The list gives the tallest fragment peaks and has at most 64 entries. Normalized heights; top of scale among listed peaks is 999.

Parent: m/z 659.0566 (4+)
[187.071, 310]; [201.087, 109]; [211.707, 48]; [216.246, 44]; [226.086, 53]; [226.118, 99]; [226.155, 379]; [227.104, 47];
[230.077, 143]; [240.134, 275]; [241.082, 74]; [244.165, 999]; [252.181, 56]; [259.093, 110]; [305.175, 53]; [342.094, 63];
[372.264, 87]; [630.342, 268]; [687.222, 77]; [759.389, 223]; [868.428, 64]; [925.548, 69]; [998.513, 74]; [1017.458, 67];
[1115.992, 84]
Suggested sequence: (+43.01)-DAEENKKEDKEKEEEEEEKPK
Assignment confidence: probable
Chemical formula: C107H173N29O48
Precursor mass error: -0.6 ppm
Intensity explained: 63%
Bond coverage: 6 of 20
Source protein: Caldesmon (CALD1, Q05682)
Location: 179-199
Organism: Homo sapiens
Stretches of unproven order: D1-A2, E3-E13, P20-K21
Identified fragments: 201.087 AE internal, 226.155 y2-H2O, 230.077 b2, 241.082 EE-H2O internal, 244.165 y2, 259.093 EE internal, 372.264 y3, 630.342 y5, 759.389 y6, 1017.458 y8

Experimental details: organism=Homo sapiens. Sample details: material: eutopic endometrial stromal cells; clinical group: control (no endometriosis); method: SILAC spike-in standard, Q Exactive LC-MS/MS. Peptides were produced with trypsin as the protease. Method used for fragmentation: HCD.